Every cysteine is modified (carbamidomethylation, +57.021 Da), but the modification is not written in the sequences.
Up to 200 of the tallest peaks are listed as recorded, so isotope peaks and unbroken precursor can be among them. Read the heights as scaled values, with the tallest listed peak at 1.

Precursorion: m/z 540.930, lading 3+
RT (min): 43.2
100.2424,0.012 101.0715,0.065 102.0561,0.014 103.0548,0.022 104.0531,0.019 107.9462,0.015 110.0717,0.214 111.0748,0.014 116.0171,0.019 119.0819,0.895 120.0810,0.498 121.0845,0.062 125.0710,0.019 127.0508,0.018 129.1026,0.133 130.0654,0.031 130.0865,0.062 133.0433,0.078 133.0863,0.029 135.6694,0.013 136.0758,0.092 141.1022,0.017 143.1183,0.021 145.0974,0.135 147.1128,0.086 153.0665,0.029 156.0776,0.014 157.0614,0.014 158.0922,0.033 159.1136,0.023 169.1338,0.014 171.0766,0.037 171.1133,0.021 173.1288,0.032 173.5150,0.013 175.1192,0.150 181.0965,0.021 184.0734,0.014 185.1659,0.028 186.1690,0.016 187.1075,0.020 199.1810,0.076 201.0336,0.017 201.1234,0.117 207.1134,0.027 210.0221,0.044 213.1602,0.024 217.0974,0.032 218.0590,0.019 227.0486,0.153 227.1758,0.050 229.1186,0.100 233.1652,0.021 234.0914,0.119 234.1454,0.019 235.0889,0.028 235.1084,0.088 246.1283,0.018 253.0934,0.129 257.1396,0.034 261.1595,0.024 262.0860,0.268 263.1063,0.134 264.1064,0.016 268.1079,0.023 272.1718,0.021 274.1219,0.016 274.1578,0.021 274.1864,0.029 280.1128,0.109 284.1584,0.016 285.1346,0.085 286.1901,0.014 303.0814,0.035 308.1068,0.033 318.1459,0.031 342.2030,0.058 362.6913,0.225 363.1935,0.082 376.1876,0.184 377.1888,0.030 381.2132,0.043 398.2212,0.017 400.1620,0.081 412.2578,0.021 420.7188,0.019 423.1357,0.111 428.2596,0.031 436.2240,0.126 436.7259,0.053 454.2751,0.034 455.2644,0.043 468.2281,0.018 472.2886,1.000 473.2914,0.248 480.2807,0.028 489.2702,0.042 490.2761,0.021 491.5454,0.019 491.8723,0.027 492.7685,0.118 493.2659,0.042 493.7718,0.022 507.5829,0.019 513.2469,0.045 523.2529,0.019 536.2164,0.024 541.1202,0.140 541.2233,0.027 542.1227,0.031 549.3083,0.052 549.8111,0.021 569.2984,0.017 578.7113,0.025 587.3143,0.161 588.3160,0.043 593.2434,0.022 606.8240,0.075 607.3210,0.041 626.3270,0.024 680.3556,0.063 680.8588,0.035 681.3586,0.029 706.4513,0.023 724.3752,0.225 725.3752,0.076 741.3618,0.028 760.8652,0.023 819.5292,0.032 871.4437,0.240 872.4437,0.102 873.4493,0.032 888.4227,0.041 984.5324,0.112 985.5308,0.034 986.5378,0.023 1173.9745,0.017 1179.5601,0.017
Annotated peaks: 472.2886 is y4; 120.0810 is imm. F; 262.0860 is b2; 473.2914 is y4 M+1; 871.4437 is y7; 362.6913 is y6^2; 724.3752 is y6; 110.0717 is imm. H; 376.1876 is int(FDI); 587.3143 is y5; 175.1192 is y1; 253.0934 is int(HD); 436.2240 is y7^2; 234.0914 is a2; 492.7685 is y8^2; 201.1234 is int(TV); 984.5324 is y8; 423.1357 is int(CFD); 280.1128 is int(CF-CO); 872.4437 is y7 M+1; 229.1186 is int(DI); 285.1346 is int(FH); 363.1935 is y6^2 M+1; 400.1620 is int(FHD); 133.0433 is imm. C(cam); 199.1810 is int(IL-CO); 725.3752 is y6 M+1; 606.8240 is y10^2; 680.3556 is y11^2; 121.0845 is imm. F M+1; 342.2030 is int(DIL); 436.7259 is y7^2 M+1; 549.3083 is y9^2; 227.1758 is int(IL); 513.2469 is int(LFHD); 455.2644 is y4-NH3; 588.3160 is y5 M+1; 493.2659 is y8^2 M+1; 489.2702 is int(FDIL); 607.3210 is y10^2 M+1; 680.8588 is y11^2 M+1; 985.5308 is y8 M+1; 257.1396 is int(FH-CO); 454.2751 is y4-H2O; 158.0922 is y1-NH3; 308.1068 is int(CF); 173.1288 is int(TV-CO); 873.4493 is y7 M+2; 377.1888 is int(FDI) M+1; 681.3586 is y11^2 M+2; 274.1864 is y2; 261.1595 is int(LF); 536.2164 is int(CFDI); 986.5378 is y8 M+2; 493.7718 is y8^2 M+2; 233.1652 is int(LF-CO); 549.8111 is y9^2 M+1; 490.2761 is int(FDIL) M+1; 398.2212 is int(LFH); 569.2984 is y5-H2O; 111.0748 is imm. H M+1
Rank 1: TCFDILFHDPTVR [near certain, 99%]
Modifications: only the fixed ones | Calculated mass: 1619.7766 Da | Explained intensity: 64% | Backbone bonds with an ion: 10 of 12 | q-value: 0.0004 | Organism: Salmo salar | Cleavage: one end was not made by the enzyme | Stretches of unproven order: T1-C2, P10-T11

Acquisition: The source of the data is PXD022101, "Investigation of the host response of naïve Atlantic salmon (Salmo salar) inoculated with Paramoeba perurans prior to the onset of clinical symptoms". The origin of the sample is Salmo salar. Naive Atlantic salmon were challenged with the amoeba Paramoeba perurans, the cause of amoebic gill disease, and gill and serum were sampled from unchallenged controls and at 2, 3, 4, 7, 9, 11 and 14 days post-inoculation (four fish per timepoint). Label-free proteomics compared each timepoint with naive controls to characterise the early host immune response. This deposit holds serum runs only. The sample: material: blood serum. The digesting enzyme was trypsin. Fragmentation by HCD; spectra measured on Q Exactive.